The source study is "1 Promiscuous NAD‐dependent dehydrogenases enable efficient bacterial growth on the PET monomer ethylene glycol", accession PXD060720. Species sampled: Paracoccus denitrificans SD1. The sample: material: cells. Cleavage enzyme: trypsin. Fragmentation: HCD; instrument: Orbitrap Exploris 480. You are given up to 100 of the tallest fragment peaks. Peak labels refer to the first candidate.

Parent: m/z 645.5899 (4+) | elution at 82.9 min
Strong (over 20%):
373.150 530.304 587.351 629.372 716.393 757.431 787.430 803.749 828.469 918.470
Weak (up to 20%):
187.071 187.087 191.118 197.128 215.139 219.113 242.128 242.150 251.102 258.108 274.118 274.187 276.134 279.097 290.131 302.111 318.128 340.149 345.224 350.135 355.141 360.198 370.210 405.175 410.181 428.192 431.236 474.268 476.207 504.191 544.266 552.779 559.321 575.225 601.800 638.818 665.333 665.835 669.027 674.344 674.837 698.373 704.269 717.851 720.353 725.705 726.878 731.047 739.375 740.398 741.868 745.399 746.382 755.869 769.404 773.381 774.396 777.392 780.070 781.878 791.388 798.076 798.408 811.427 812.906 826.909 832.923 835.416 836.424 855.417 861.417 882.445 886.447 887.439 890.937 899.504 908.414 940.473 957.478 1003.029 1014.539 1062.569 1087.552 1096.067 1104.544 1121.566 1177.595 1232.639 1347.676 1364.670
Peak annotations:
- 360.198: y3
- 431.236: y4
- 530.304: y5
- 629.372: y6
- 757.431: y7
- 828.469: y8
- 899.504: y9
- 1062.569: y10
- 1177.595: y11
- 726.878: y13²⁺
- 832.923: y15²⁺
- 1003.029: y18²⁺
- 669.027: y18³⁺
- 1096.067: y20²⁺
- 731.047: y20³⁺
- 780.070: y21³⁺
- 803.749: y22³⁺
- 242.150: b3
- 740.398: y7-NH3
- 1087.552: y20-NH3²⁺
- 258.108: internal GEA
- 276.134: internal AFG
- 350.135: internal DYA
- 370.210: internal AAQV
- 405.175: internal AFGE
Best hit: AVAFGEALRPDFKDYAAQVVANAR (99%)
Calculated monoisotopic mass: 2578.3292 Da; Mass error: +0.5 ppm; Explained intensity: 34%; Backbone bonds with an ion: 15 of 23; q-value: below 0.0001; Protein: Serine hydroxymethyltransferase (glyA, A1B0I7); Protein positions: 275-298; Organism: Paracoccus denitrificans; Residues the ladder does not order: A1-V2, G5-E6, A7-R9, P10-D11, F12-K13, N22-R24
Looks chimeric with: ADWMAELEAVR [z=2] - b2 187.071, y2 274.187, y3 345.224, b3 373.150, y4 474.268, b4 504.191, b5 575.225, y5 587.351, b6 704.269, y6 716.393, y7 787.430, y8 918.470, y9 1104.544